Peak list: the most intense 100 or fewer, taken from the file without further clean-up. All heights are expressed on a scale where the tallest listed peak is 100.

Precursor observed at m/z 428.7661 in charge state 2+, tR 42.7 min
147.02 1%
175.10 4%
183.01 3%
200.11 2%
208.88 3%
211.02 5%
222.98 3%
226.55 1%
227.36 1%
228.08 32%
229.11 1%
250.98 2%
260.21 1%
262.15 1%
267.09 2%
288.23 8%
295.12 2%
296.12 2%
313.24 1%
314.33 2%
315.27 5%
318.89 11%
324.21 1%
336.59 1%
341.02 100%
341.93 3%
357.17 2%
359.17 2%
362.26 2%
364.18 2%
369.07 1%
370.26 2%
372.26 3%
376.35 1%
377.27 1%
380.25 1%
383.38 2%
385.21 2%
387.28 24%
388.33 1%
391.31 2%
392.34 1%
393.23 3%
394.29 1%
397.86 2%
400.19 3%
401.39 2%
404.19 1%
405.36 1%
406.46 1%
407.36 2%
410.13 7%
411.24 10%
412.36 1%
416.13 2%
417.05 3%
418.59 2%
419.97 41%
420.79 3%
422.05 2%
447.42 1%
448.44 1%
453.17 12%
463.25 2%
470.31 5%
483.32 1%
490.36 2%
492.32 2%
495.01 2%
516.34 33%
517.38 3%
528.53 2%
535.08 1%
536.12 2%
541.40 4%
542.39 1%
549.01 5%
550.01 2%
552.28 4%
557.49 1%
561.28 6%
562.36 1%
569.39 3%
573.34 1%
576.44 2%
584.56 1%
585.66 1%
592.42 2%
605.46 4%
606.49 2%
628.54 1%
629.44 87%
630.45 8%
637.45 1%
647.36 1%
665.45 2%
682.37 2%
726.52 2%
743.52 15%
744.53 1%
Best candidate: INLEVLR
Probability: 0.99
Modified residues: none
Formula: C38H69N11O11
Theoretical neutral mass: 855.5178 Da
Mass error: -0.2 ppm
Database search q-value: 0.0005
Precursor neutral mass: 855.518 Da
Order not fixed by the main ion series: none
Fragment matches: y1 = 175.10; y2 = 288.23; y3 = 387.28; y4 = 516.34; y5 = 629.44; y6 = 743.52; y6(2+) = 372.26; b2 = 228.08; b4 = 470.31; b5 = 569.39; b6 = 682.37; b4-17 = 453.17; b5-17 = 552.28; b6-17 = 665.45; a5 = 541.40; precursor-18(2+) = 419.97; y3+i = 388.33; y4+i = 517.38; y5+i = 630.45; y6+i = 744.53

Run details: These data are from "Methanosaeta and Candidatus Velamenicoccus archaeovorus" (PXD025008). Recorded for this sample: run type: fraction series; organism: Methanosaeta and Candidatus Velamenicoccus archaeovorus (enrichment culture); material: cells; medium: methanogenic medium with limonene as carbon source; fraction: gel slice 10. The proteins were cleaved with trypsin. How were the spectra acquired? On LTQ Orbitrap Velos, using CID. Fragments were measured at unit resolution, so match them within 0.5 m/z.